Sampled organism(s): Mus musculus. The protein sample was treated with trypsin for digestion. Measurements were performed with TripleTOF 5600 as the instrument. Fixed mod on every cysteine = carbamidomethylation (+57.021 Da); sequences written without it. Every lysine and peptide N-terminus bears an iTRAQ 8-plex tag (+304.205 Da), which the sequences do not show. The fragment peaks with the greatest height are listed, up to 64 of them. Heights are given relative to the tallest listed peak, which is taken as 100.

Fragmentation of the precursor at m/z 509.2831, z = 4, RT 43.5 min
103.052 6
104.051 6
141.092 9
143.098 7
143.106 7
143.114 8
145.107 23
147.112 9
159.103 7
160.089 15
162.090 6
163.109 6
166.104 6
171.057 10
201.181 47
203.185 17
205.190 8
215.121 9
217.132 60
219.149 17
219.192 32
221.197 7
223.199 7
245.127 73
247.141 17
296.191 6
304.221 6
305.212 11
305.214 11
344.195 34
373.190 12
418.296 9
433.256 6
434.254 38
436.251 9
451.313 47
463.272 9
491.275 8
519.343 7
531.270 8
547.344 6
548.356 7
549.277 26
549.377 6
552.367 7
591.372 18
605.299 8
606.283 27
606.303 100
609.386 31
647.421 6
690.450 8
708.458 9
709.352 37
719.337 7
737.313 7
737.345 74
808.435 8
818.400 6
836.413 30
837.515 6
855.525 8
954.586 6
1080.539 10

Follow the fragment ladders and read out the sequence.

Precursor (4+) at m/z 509.2831: neutral mass 2033.103 Da.

y-ion series, C-terminus onward, starting at 19.018 (water plus a proton):
y1 451.313: +432.295 = K(+304.21)
y2 552.367: +101.054 = T
y3 609.386: +57.019 = G
y4 708.458: +99.072 = V
y5 855.525: +147.067 = F
y6 954.586: +99.061 = V
Final y -> MH+: 1079.52 = an unassigned stretch

With a proton (1.007) as the starting point, the b ladder from the N-terminus reads:
b1 434.254: +433.247 = E with the terminal +304.21
b2 549.277: +115.023 = D
b3 606.303: +57.026 = G
b4 737.345: +131.042 = M
b5 836.413: +99.068 = V
b7 1080.539: +244.126 = a gap that fits F + P, or L/I + M (order open)

Combined: EDGMV{244.126}VFVGTK. These steps give only the mass of each gap.

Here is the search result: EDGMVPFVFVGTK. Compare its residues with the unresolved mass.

PF accounts for the 244.126 gap (calc. 244.121).
Whole peptide: calculated 2033.112 Da, measured 2033.103.

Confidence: 99%
Peak identities: 104.051 immonium M, 217.132 int(PF-CO), 245.127 int(PF), 296.191 y3-H2O++, 305.212 cleaved tag, 344.195 int(VPF), 434.254 b1, 451.313 y1, 531.270 b2-H2O, 549.277 b2, 552.367 y2, 591.372 y3-H2O, 606.303 b3, 609.386 y3, 690.450 y4-H2O, 708.458 y4, 709.352 a4, 719.337 b4-H2O, 737.345 b4, 818.400 b5-H2O, 836.413 b5, 837.515 y5-H2O, 855.525 y5, 954.586 y6, 1080.539 b7